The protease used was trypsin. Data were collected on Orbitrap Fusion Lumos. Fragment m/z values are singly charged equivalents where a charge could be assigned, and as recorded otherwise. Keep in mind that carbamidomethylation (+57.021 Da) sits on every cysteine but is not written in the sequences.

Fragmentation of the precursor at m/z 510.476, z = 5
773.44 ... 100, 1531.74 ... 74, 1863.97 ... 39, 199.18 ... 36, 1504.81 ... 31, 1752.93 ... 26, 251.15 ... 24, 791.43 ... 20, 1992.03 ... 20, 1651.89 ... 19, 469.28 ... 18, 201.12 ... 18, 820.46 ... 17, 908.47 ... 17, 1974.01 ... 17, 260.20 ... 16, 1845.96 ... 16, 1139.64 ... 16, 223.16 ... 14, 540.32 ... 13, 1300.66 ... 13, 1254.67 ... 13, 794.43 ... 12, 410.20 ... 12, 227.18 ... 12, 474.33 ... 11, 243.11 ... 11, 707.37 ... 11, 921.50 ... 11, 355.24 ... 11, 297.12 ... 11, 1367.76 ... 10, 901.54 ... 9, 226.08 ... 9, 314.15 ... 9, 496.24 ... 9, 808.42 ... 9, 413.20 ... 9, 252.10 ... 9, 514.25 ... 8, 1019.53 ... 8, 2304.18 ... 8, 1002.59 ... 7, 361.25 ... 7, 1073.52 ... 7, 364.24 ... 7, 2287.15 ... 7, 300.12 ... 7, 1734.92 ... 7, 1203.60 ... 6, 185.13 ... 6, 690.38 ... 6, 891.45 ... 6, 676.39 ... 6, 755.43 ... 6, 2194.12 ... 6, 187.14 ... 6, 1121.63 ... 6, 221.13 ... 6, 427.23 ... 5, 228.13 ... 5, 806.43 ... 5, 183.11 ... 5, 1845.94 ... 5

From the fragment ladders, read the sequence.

The precursor ion at m/z 510.476 carries charge 5+, so its neutral mass is 2547.344 Da.

y series (read from the C-terminus; start 19.018, water plus a proton):
y2 260.20: +241.18 = a gap (could be K + L/I, in either order)
y3 361.25: +101.05 = T
y4 474.33: +113.08 = L/I
y6 676.39: +202.06 = a gap (could be A + M, or D + S, in either order)
y7 773.44: +97.05 = P
y8 901.54: +128.10 = K
y9 1002.59: +101.05 = T
y10 1139.64: +137.05 = H
y11 1254.67: +115.03 = D
y12 1367.76: +113.09 = L/I
y13 1504.81: +137.05 = H
y14 1651.89: +147.08 = F
y15 1752.93: +101.04 = T
y? 2194.12: +441.19 = a gap that this step does not resolve
Last y -> MH+ (whole peptide): 354.23 = a gap that this step does not resolve

Reading from the N-terminal end, the b series starts at a proton (1.007):
b2 227.18: +226.17 = a mass that would fit L/I + L/I
b3 355.24: +128.06 = Q
b4 469.28: +114.04 = N
b5 540.32: +71.04 = A

The complement of y 1752.93 lies 256.11 from b 540.32: a mass that would fit Q + Q

What the steps support is <226.17>QNA<256.11>TFHLDHTKP<202.06>LT<241.18>; they leave the rest open. Each L may be isoleucine.

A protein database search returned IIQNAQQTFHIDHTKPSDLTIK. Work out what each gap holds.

II accounts for the 226.17 gap (calc. 226.168).
QQ accounts for the 256.11 gap (calc. 256.117).
SD accounts for the 202.06 gap (calc. 202.059).
IK accounts for the 241.18 gap (calc. 241.179).
Whole peptide: calculated 2547.345 Da, measured 2547.344.

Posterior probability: 99%
Annotated peaks:
ion	m/z
y2	260.20
y3	361.25
y4	474.33
y6	676.39
y7	773.44
y8	901.54
y9	1002.59
y10	1139.64
y11	1254.67
y12	1367.76
y13	1504.81
y14	1651.89
y15	1752.93
y19	2194.12
b2	227.18
b3	355.24
b4	469.28
b5	540.32
y7-18	755.43
y10-18	1121.63
y15-18	1734.92
y16-17	1863.97
y17-17	1992.03
y20-18	2304.18
a2	199.18
internal-HI-28	223.16
internal-QN	243.11
internal-HI	251.15
internal-PSD	300.12
internal-QNA	314.15
internal-PSDL	413.20
internal-IQNA	427.23
internal-PSDLT	514.25